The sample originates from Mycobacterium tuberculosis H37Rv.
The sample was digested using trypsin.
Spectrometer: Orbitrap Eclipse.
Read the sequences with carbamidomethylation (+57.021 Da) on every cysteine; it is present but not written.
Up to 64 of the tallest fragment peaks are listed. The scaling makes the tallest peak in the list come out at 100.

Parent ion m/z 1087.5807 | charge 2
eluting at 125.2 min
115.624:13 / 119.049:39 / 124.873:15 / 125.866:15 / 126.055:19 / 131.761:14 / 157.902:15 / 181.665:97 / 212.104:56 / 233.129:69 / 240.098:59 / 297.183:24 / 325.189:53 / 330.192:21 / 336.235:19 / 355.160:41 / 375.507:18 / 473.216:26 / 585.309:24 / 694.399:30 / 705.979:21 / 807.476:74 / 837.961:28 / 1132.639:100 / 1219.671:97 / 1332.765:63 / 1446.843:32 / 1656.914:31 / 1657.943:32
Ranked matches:
#1 [Acetyl]-TNPYPNLLSPLDLGFTTLR | 90%
Modifications: acetylation on the N-terminus; Elemental formula: C100H156N24O30; Monoisotopic mass: 2173.1419 Da; Precursor error: +2.3 ppm; Share of listed intensity explained: 55%; Cleavages seen: 7 of 18; Source protein: Probable NADPH dependent 2,4-dienoyl-CoA reductase FadH (2,4-dienoyl coenzyme A reductase) (4-enoyl-CoA reductase) (fadH, O50431); Protein positions: 2-20
Annotated peaks:
m/z 212.104: internal-NP
m/z 240.098: b(2)-18
m/z 325.189: internal-PNL
m/z 355.160: b(3)
m/z 585.309: internal-PYPNL
m/z 694.399: y(6)
m/z 807.476: y(7)
m/z 1132.639: y(10)
m/z 1219.671: y(11)
m/z 1332.765: y(12)
m/z 1656.914: y(15)